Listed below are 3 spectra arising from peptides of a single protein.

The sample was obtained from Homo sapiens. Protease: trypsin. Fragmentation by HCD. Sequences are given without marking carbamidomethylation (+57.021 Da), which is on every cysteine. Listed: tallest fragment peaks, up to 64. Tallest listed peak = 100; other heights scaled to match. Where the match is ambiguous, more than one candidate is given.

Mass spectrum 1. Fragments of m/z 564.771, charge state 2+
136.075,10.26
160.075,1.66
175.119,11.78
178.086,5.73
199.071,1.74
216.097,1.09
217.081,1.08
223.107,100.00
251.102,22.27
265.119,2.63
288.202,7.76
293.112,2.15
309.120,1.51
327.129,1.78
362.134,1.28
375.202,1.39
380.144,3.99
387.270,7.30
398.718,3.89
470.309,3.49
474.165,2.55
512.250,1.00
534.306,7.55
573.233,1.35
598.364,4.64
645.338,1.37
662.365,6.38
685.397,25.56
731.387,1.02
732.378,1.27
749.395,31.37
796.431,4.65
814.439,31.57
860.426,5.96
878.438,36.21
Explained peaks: 175.119: y1 +R, 288.202: y2 +I, 387.270: y3 +V, 534.306: y4 +M[+15.9949], 662.365: y5 +Q, 749.395: y6 +S, 375.202: y6(2+), 878.438: y7 +E, 251.102: b2 +SY, 380.144: b3 +E, 470.309: y4-64, 598.364: y5-64, 645.338: y5-17, 685.397: y6-64, 731.387: y6-18, 814.439: y7-64, 860.426: y7-18, 512.250: y8-18(2+), 362.134: b3-18, 223.107: a2, 199.071: internal ES-18, 216.097: internal SQ, 217.081: internal ES, 265.119: internal YE-28, 293.112: internal YE, 136.075: immonium Y
Sequences that fit:
#1 SYESQM[+15.9949]VIR [high]

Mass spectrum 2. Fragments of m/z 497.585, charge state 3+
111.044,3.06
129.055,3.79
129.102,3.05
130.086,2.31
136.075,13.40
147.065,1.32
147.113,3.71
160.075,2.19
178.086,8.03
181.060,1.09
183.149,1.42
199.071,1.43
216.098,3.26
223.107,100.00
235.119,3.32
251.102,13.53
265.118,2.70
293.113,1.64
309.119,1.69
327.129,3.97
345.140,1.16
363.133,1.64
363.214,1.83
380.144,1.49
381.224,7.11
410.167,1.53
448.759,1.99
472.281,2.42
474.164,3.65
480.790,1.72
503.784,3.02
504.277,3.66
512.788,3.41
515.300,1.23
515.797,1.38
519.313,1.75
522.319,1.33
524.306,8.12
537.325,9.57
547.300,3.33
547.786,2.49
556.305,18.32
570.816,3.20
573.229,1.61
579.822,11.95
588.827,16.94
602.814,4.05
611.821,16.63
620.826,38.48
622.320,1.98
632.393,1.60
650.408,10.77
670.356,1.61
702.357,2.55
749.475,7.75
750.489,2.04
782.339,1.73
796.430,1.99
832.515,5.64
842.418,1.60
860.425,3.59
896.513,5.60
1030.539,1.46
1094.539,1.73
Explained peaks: 147.113: y1 +K, 381.224: y3 +PH, 537.325: y4 +R, 650.408: y5 +I, 749.475: y6 +V, 896.513: y7 +M[+15.9949], 448.759: y7(2+), 512.788: y8(2+) +Q, 556.305: y9(2+) +S, 620.826: y10(2+) +E, 702.357: y11(2+) +Y, 251.102: b2 +SY, 380.144: b3 +E, 129.102: y1-18, 130.086: y1-17, 363.214: y3-18, 519.313: y4-18, 832.515: y7-64, 480.790: y8-64(2+), 504.277: y8-17(2+), 524.306: y9-64(2+), 547.300: y9-18(2+), 547.786: y9-17(2+), 588.827: y10-64(2+), 611.821: y10-18(2+), 670.356: y11-64(2+), 223.107: a2, 216.098: internal SQ, 235.119: internal PH, 265.118: internal YE-28, 293.113: internal YE, 327.129: internal ESQ-18, 345.140: internal ESQ, 363.133: internal SQM[+15.9949], 136.075: immonium Y
Sequences that fit:
#1 SYESQM[+15.9949]VIRPHK [high]

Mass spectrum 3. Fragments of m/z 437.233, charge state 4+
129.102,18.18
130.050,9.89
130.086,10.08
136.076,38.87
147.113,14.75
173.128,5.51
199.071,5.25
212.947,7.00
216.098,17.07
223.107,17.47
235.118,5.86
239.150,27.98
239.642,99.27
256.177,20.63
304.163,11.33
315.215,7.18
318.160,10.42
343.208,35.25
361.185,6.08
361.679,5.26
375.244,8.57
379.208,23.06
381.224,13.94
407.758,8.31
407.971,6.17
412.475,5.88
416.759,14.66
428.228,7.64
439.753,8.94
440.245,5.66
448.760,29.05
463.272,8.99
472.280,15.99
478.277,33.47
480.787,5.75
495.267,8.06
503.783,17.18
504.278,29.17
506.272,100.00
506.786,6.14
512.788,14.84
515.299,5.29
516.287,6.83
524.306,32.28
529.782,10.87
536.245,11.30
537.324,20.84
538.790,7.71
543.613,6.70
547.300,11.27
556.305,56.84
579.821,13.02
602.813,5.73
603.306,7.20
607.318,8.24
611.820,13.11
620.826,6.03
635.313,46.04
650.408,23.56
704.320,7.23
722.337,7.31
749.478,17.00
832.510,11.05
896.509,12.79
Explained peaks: 147.113: y1 +K, 381.224: y3 +PH, 537.324: y4 +R, 650.408: y5 +I, 749.478: y6 +V, 375.244: y6(2+), 896.509: y7 +M[+15.9949], 448.760: y7(2+), 512.788: y8(2+) +Q, 556.305: y9(2+) +S, 620.826: y10(2+) +E, 256.177: b2 +VR, 343.208: b3 +S, 506.272: b4 +Y, 635.313: b5 +E, 318.160: b5(2+), 361.679: b6(2+) +S, 129.102: y1-18, 130.086: y1-17, 832.510: y7-64, 416.759: y7-64(2+), 440.245: y7-17(2+), 480.787: y8-64(2+), 504.278: y8-17(2+), 524.306: y9-64(2+), 547.300: y9-18(2+), 611.820: y10-18(2+), 239.150: b2-17, 315.215: a3, 478.277: a4, 607.318: a5, 216.098: internal SQ, 235.118: internal PH, 536.245: internal RSYE, 136.076: immonium Y
Sequences that fit:
#1 VRSYESQM[+15.9949]VIRPHK [high]

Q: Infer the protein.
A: StAR-related lipid transfer protein 7, mitochondrial (STARD7, Q9NQZ5).

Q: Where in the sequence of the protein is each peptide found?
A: VRSYESQMVIRPHK (264-277), SYESQMVIR (266-274), SYESQMVIRPHK (266-277).

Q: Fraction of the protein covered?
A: Residues covered: 14; residues in the protein: 370; coverage: 4%.